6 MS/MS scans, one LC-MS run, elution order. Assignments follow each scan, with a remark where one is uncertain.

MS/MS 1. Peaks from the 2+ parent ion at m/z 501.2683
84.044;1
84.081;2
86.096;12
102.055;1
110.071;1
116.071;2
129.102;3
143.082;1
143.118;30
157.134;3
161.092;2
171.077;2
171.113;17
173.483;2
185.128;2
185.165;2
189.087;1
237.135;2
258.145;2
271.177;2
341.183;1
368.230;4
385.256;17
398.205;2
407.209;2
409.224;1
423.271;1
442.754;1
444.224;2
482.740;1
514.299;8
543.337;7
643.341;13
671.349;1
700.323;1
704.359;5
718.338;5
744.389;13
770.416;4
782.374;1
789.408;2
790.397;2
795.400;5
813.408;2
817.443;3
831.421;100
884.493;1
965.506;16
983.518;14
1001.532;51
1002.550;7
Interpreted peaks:
y3 +PRI 385.256
y4 +E 514.299
y5 +E 643.341
y6 +T 744.389
y7 +S 831.421
b2 +AV 171.113
b3 +S 258.145
y2-NH3 271.177
y3-NH3 368.230
y7-H2O 813.408
y7-H2O++ 407.209
b4-H2O 341.183
a2 143.118
precursor 1001.532
int. ST-CO 161.092
int. ST-H2O 171.077
int. ST 189.087
immonium E-H2O 84.044
immonium L/I 86.096
immonium E 102.055
First choice: AVSTEEPRI
Conf.: secure
Intensity explained: 73% | Stretches of unproven order: A1-V2, P7-I9

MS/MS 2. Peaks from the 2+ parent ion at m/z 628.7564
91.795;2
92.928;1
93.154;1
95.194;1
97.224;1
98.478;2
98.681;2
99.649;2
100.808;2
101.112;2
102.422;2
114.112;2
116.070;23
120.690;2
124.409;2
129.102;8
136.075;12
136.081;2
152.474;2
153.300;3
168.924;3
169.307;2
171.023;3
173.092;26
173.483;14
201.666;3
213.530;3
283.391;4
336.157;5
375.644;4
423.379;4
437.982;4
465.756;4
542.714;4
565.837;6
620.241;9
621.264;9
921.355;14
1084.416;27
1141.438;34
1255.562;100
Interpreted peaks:
y1 +P 116.070
y2 +G 173.092
y3 +Y 336.157
y7 621.264
b10 921.355
b11 +Y 1084.416
b12 +G 1141.438
precursor-NH3++ 620.241
immonium Y 136.075
First choice: NM[Oxidation]GGPYGGGNYGP
Conf.: probable
Intensity explained: 45% | Stretches of unproven order: N1-Y6, G7-N10

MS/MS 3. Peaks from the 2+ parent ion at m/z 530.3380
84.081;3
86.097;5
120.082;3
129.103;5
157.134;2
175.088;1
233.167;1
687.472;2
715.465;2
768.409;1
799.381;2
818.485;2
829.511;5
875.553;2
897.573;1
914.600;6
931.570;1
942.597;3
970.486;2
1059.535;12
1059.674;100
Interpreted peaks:
y7 875.553
b6 715.465
b7 +N 829.511
b8 +L 942.597
a2 157.134
precursor 1059.674
immonium K-NH3 84.081
immonium L/I 86.097
immonium F 120.082
First choice: ALKRFVNLV
Conf.: probable
Intensity explained: 77% | Stretches of unproven order: A1-L2, K3-V6

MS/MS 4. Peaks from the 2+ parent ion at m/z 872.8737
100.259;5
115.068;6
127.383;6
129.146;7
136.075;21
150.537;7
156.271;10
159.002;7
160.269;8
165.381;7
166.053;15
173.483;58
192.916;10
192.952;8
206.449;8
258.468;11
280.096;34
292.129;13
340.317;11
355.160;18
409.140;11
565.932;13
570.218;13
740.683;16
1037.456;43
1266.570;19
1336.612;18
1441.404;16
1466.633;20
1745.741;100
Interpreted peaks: none
First choice: unknown

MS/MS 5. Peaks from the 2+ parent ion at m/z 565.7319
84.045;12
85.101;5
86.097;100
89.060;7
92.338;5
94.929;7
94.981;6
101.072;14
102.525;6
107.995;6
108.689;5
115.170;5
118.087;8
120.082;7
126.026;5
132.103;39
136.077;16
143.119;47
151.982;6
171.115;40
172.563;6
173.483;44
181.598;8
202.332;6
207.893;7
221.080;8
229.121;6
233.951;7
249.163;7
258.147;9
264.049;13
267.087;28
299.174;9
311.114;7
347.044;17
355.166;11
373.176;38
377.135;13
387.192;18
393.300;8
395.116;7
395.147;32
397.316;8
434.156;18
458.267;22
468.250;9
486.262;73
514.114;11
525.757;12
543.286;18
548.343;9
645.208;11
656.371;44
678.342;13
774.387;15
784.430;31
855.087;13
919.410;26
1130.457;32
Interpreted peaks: none
First choice: no reliable match

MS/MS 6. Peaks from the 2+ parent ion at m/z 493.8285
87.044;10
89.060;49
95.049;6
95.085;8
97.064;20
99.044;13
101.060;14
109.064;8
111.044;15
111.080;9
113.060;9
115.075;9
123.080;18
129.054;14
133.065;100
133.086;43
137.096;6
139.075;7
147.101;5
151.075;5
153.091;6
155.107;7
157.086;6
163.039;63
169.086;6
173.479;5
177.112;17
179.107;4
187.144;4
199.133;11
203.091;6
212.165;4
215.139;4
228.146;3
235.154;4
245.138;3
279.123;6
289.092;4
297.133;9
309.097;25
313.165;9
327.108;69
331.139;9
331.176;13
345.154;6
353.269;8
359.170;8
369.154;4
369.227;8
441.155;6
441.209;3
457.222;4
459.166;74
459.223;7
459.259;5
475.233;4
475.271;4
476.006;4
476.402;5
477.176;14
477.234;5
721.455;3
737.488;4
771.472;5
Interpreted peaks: none
First choice: unidentified

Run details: Organism of origin: Homo sapiens. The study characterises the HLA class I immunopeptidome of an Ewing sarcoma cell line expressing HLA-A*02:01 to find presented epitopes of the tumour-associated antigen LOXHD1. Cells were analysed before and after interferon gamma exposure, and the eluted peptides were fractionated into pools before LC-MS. Conditions of this sample: run type: fraction series; strain: SK-N-MC expressing HLA-A*02:01; material: cells; health: Ewing sarcoma; treatment: untreated; extract: HLA class I peptides (bb7.2 immunoprecipitation); fraction: 4. The peptides were analyzed without enzymatic digestion. Measured on Orbitrap Fusion.